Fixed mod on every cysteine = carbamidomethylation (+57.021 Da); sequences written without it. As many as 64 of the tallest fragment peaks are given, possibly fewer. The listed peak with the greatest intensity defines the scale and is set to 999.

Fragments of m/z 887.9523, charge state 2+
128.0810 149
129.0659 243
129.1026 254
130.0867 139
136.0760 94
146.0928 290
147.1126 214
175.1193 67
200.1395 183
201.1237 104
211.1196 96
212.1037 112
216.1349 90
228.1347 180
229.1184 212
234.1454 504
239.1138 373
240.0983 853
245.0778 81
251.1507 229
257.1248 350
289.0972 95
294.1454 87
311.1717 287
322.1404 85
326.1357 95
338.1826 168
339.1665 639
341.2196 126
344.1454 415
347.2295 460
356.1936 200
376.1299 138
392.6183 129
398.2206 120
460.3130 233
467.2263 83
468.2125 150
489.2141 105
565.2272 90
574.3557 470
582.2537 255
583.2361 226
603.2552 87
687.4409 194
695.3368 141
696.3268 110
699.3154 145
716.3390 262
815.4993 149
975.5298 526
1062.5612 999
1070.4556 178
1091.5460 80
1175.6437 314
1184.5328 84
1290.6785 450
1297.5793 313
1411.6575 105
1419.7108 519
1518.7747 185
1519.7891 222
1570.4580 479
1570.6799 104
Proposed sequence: QQVEDLSCQLNILSK
Certainty: 0.99
Modifications: only the fixed ones | Error: -1.7 ppm | Bonds covered: 13 of 14 | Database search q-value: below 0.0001 | Source protein: Putative vacuolar protein sorting 26, vps26 (A0A3Q0KV65) | Species: Schistosoma mansoni | Neutral mass: 1773.890 Da | Order not fixed by the main ion series: none
Peak assignments:
147.1126 → y1
234.1454 → y2
347.2295 → y3
460.3130 → y4
574.3557 → y5
687.4409 → y6
815.4993 → y7
975.5298 → y8
1062.5612 → y9
1175.6437 → y10
1290.6785 → y11
1419.7108 → y12
1518.7747 → y13
257.1248 → b2
356.1936 → b3
129.1026 → y1-H2O
130.0867 → y1-NH3
216.1349 → y2-H2O
239.1138 → b2-H2O
240.0983 → b2-NH3
338.1826 → b3-H2O
339.1665 → b3-NH3
467.2263 → b4-H2O
468.2125 → b4-NH3
582.2537 → b5-H2O
583.2361 → b5-NH3
695.3368 → b6-H2O
696.3268 → b6-NH3
1070.4556 → b9-H2O
1184.5328 → b10-NH3
1297.5793 → b11-H2O
1411.6575 → b12-NH3
200.1395 → internal QV-CO
201.1237 → internal LS
228.1347 → internal QV
229.1184 → internal VE
245.0778 → internal ED
289.0972 → internal CQ
326.1357 → internal VED-H2O
341.2196 → internal LNI
344.1454 → internal VED
376.1299 → internal SCQ
489.2141 → internal LSCQ
1519.7891 → y13 M+1

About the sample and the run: The sample was obtained from Schistosoma mansoni. The sample: material: esophageal fragment; time: adult, 45 days after mouse infection. Protease used: trypsin.